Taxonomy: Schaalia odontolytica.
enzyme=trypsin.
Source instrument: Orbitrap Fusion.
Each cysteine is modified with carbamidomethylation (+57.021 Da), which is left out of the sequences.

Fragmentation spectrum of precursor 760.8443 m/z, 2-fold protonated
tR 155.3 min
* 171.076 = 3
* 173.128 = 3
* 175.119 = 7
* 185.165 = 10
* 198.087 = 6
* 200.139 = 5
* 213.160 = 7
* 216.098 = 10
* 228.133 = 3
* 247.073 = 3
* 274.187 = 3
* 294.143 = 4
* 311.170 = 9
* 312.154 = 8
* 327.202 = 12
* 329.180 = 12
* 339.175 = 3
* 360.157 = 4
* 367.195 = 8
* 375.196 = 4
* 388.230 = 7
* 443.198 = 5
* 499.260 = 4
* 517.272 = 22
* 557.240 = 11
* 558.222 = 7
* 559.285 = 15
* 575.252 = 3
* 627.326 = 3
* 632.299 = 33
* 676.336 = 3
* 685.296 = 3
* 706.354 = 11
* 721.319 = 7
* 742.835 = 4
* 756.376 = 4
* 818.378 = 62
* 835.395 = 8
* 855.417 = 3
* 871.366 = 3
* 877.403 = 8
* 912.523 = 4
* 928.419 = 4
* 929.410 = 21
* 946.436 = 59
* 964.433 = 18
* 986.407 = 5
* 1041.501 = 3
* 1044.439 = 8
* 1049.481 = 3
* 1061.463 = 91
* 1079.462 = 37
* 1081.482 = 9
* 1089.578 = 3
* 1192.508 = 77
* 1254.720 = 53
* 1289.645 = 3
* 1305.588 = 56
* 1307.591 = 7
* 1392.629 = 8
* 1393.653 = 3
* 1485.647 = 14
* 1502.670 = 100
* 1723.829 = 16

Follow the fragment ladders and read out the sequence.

Precursor m/z = 760.8443, charge = 2+, neutral mass = 1519.674 Da.

The y series goes from the C-terminus, and its starting value is water plus a proton (19.018):
y1 175.119: +156.101 = R
y2 274.187: +99.068 = V
y3 388.230: +114.043 = N
y4 517.272: +129.042 = E
y5 632.299: +115.027 = D
y6 818.378: +186.079 = W
y7 946.436: +128.058 = Q
y8 1061.463: +115.027 = D
y9 1192.508: +131.045 = M
y10 1305.588: +113.080 = L/I
y11 1392.629: +87.041 = S
Last y -> MH+ (whole peptide): 128.05 = Q

The b series goes from the N-terminus, and its starting value is a proton (1.007):
b2 216.098: +215.091 = a mass that would fit N + T, or Q + S
b3 329.180: +113.082 = L/I
b5 575.252: +246.072 = a mass that would fit D + M

QSLMDQWDENVR is the matched peptide, and its calculated mass is 1519.673 Da. The steps do not tell L from I, so the letters chosen there are not shown by the ladders.

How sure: 99%
Peak labels:
mz,ion
175.12,y1
198.09,b2-18
216.10,b2
247.07,int. MD
274.19,y2
311.17,b3-18
312.15,b3-17
329.18,b3
360.16,int. LMD
388.23,y3
443.20,b4-17
499.26,y4-18
517.27,y4
557.24,b5-18
558.22,b5-17
575.25,b5
632.30,y5
685.30,b6-18
818.38,y6
928.42,y7-18
929.41,y7-17
946.44,y7
986.41,b8-18
1044.44,y8-17
1061.46,y8
1192.51,y9
1305.59,y10
1392.63,y11